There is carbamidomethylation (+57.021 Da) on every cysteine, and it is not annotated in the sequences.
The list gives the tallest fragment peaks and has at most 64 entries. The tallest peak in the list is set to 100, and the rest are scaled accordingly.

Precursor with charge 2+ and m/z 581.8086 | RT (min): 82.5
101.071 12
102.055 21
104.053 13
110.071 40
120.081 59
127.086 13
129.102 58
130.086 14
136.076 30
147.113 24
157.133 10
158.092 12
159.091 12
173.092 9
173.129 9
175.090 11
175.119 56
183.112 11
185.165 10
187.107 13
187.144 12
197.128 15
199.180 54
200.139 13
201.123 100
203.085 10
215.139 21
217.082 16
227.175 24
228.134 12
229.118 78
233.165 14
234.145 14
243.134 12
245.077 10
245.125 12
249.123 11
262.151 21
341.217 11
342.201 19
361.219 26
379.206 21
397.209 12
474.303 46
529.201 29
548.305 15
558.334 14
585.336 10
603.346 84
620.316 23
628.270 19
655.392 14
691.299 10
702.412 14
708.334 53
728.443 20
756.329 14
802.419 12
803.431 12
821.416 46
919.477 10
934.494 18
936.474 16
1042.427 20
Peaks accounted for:
  129.102 y1-H2O
  130.086 y1-NH3
  147.113 y1
  201.123 a2
  229.118 b2
  234.145 y2
  342.201 b3
  548.305 y5
  691.299 y6-NH3
  708.334 y6
  821.416 y7
  934.494 y8
Best match: DLLLCNTVSK [99%]
PTMs: only the fixed ones
Formula: C49H87N13O17S
Monoisotopic mass: 1161.6064 Da
Mass error: -3.2 ppm
Bond coverage: 6 of 9
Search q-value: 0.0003
Observed mass: 1161.603 Da
Residues whose order the peaks leave open: D1-L2, N6-V8

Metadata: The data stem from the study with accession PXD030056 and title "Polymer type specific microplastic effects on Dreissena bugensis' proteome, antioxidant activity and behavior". The sample is from Dreissena rostriformis bugensis. Sample conditions: material: digestive gland. The proteins had been digested by trypsin. The experiment used Q Exactive HF-X as its mass spectrometer.